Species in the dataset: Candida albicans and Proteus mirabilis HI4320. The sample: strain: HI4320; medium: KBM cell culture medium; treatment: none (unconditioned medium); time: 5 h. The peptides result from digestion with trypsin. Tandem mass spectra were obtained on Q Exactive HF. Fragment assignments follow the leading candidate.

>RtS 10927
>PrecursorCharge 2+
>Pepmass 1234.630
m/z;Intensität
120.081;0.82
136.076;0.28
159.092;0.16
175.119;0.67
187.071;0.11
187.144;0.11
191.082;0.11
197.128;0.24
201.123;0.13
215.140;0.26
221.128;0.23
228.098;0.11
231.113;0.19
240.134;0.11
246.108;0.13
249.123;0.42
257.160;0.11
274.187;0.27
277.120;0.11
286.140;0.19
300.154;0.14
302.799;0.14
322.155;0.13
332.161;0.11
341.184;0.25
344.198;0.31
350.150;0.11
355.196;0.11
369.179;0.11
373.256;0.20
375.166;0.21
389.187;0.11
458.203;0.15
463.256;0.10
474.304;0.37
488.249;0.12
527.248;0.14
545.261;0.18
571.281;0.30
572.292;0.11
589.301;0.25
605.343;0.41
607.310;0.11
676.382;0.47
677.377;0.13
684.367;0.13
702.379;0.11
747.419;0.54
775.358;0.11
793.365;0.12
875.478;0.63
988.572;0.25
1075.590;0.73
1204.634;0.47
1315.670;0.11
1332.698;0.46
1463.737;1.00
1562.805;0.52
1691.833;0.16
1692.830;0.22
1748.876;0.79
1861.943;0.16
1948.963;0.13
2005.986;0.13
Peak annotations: 120.081 (immonium F); 175.119 (y_1); 187.071 (internal GE); 187.144 (a_2); 197.128 (b_2-H2O); 201.123 (internal SL); 215.140 (b_2); 221.128 (internal TF-CO); 228.098 (internal TGS-H2O); 231.113 (internal TF-H2O); 246.108 (internal TGS); 249.123 (internal TF); 257.160 (y_2-NH3); 274.187 (y_2); 286.140 (internal GEV); 300.154 (internal LGE); 344.198 (b_3-H2O); 373.256 (y_3); 463.256 (b_4); 474.304 (y_4); 589.301 (b_6-H2O); 605.343 (y_5); 607.310 (b_6); 676.382 (y_6); 702.379 (b_7-H2O); 747.419 (y_7); 875.478 (y_8); 988.572 (y_9); 1075.590 (y_10); 1204.634 (y_11); 1315.670 (y_12-NH3); 1332.698 (y_12); 1463.737 (y_13); 1562.805 (y_14); 1691.833 (y_15); 1692.830 (y_15 M+1); 1748.876 (y_16); 1861.943 (y_17); 1948.963 (y_18); 2005.986 (y_19)
Potential peptides: {"LTFTGSLGEVMQESIQAAMTVVR": "99%"}
Mods: none
Molecular formula: C106H178N28O35S2